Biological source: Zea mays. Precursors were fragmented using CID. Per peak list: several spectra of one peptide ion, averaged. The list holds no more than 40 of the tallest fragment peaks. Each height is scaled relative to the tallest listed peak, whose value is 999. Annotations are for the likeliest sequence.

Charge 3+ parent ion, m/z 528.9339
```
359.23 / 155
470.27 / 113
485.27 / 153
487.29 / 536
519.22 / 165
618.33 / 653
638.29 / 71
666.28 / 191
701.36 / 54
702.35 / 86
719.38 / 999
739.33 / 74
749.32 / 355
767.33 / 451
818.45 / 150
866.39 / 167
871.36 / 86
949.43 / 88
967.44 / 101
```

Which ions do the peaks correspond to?
mz,ion
359.23,y3
470.27,y4-NH3
487.29,y4
519.22,b4
618.33,y5
638.29,a5
666.28,b5
702.35,y6-NH3
719.38,y6
739.33,a6
749.32,b6-H2O
767.33,b6
818.45,y7
866.39,b7
949.43,b8-H2O
967.44,b8

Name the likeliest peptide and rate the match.
1. KTC(cam)EFTVTMQALR - secure

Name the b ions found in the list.
b4, b5, b6, b7 and b8.